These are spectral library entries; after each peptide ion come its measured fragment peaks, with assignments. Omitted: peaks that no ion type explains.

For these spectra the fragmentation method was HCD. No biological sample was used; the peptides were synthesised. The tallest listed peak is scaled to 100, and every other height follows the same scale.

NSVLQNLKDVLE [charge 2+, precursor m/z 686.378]
148.0606	31	y1
174.0876	4	a2
202.0824	16	b2
261.1445	100	y2
273.1559	7	a3
283.1402	15	b3-H2O
301.1508	53	b3
414.2349	21	b4
456.2822	9	LKDV internal
506.7753	35	b9(2+)
547.3044	6	b10-H2O(2+)
547.7980	11	b10-NH3(2+)
556.3094	81	b10(2+)
585.8434	7	y10(2+)
603.3352	17	y5
603.8464	6	b11-H2O(2+)
604.3409	21	b11-NH3(2+)
612.8513	53	b11(2+)
656.3354	5	b6
677.3745	16	parent-H2O(2+)
677.8722	18	parent-H2O(2+) isotope
716.4188	8	y6
752.3957	6	b7-NH3
769.4207	13	b7
830.4619	20	y7
941.4985	6	y8-NH3
958.5210	22	y8
1012.5437	17	b9
1071.6056	38	y9
1094.5873	6	b10-NH3
1111.6116	92	b10
1170.6770	7	y10
1224.6940	17	b11
Estimated probability: 99%

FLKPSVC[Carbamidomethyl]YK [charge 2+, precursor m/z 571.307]
120.0809	19	immonium F
129.1024	100	y1-H2O
130.0866	9	y1-NH3
136.0757	11	immonium Y
147.1128	17	y1
226.1547	3	KP internal
233.1648	25	a2
242.1864	7	LK internal
261.1588	6	b2
310.1763	5	y2
377.1841	3	y6(2+)
432.7176	6	y7-NH3(2+)
441.2315	17	y7(2+)
444.1888	6	PSVC[Carbamidomethyl] internal
470.2049	10	y3
569.2755	5	y4
607.2569	4	PSVC[Carbamidomethyl]Y internal
656.3058	5	y5
735.3480	4	y6-H2O
753.3600	89	y6
863.4496	4	y7-H2O
881.4555	18	y7
Estimated probability: 99%